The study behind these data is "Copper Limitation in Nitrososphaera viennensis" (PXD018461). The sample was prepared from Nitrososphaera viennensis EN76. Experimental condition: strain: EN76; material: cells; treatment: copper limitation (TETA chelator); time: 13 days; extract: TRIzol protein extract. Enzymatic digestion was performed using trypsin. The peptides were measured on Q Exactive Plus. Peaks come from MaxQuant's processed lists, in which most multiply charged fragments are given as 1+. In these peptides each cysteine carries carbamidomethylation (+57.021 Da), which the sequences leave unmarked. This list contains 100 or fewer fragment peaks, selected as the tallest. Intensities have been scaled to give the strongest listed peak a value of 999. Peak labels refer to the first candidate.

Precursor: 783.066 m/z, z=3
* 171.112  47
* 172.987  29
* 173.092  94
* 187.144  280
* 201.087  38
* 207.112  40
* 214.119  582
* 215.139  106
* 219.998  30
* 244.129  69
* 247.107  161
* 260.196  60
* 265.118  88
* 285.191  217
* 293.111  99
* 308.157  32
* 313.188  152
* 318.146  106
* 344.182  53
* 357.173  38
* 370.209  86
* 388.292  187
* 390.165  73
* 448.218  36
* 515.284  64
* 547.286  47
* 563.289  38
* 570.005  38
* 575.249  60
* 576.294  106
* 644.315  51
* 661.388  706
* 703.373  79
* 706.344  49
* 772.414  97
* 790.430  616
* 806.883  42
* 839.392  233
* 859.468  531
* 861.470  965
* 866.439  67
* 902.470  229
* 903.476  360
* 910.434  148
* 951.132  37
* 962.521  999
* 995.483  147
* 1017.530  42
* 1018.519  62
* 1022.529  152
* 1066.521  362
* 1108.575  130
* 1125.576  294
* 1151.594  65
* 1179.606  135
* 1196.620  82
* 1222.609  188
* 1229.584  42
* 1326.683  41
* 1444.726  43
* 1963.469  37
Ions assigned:
m/z 173.092: int. TA
m/z 201.087: int. EA
m/z 214.119: b2
m/z 244.129: int. KD
m/z 247.107: int. YT-H2O
m/z 260.196: y2
m/z 265.118: int. YT
m/z 285.191: a3
m/z 293.111: int. YE
m/z 313.188: b3
m/z 370.209: b4
m/z 388.292: y3
m/z 448.218: int. GFKD
m/z 563.289: y10++
m/z 576.294: b10++
m/z 661.388: y6
m/z 772.414: y7-H2O
m/z 790.430: y7
m/z 859.468: b8
m/z 861.470: y8
m/z 962.521: y9
m/z 1022.529: b9
m/z 1125.576: y10
m/z 1179.606: y11-NH3
m/z 1196.620: y11
m/z 1222.609: b11
Candidates, best first:
#1 (carb)-LGVGFKDVYEAYTAEGTDKIK (0.80)